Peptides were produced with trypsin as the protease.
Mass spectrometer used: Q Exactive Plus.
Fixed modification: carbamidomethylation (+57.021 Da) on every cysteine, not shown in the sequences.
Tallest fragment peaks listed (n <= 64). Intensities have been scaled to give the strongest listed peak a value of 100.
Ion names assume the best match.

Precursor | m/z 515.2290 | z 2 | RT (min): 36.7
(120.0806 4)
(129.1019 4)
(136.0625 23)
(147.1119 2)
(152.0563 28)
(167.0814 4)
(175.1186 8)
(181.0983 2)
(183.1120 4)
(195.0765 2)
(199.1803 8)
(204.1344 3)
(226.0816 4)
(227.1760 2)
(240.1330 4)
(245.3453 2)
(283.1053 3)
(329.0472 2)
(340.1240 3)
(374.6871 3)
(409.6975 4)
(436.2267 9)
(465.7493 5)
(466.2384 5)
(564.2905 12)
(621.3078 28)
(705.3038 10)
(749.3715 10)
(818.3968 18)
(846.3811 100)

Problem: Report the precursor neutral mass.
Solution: Evaluating 2 × (m/z − 1.00728) gives 1028.443 Da.

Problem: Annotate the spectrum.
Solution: 175.1186 is y_1, 436.2267 is y_4, 564.2905 is y_6, 621.3078 is y_7, 749.3715 is y_9, 818.3968 is y_10-H3PO4, 409.6975 is y_10-H3PO4^2+, 183.1120 is b_2-H3PO4, 240.1330 is b_3-H3PO4, 466.2384 is prec-H3PO4^2+, 120.0806 is F immonium

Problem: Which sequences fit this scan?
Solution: LS(+79.97)GAGGAGGFR, 0.99